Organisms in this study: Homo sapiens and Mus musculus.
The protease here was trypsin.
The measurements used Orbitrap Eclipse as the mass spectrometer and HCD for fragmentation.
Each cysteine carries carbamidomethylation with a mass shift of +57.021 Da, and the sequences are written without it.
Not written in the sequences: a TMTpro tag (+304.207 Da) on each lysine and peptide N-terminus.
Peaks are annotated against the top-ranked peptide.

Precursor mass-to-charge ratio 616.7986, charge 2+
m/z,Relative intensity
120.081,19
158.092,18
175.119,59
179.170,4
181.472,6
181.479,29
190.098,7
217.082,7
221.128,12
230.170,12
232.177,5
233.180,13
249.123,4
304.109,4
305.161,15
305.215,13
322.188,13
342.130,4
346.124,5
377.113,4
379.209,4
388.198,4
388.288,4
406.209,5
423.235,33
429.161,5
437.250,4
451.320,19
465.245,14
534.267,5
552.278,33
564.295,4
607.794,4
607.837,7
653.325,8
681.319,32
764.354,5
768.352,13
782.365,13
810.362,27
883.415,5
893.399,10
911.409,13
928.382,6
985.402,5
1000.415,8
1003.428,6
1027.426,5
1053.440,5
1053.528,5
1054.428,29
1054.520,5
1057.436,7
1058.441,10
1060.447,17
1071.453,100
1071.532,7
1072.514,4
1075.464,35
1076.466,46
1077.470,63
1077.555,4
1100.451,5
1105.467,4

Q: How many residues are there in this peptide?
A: 7 amino acid residues.

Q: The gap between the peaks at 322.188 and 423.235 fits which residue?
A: With a residue mass of 101.048, threonine (T) matches the gap of 101.047.

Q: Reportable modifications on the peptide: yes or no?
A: None to report.

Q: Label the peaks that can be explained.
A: F immonium (120.08), y1-NH3 (158.09), y1 (175.12), y2-NH3 (305.16), cleaved tag (305.22), y2 (322.19), int(SEE) (346.12), y3-NH3 (406.21), y3 (423.24), a1 (437.25), b1 (465.25), b2-H2O (534.27), b2 (552.28), p-H2O++ (607.79), a3 (653.33), b3 (681.32), y6 (768.35), a4 (782.37), b4 (810.36), a5 (883.42), b5-H2O (893.40), b5 (911.41)

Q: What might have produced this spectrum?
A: CSEETFR
Match confidence: 99%

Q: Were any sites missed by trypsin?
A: There are none.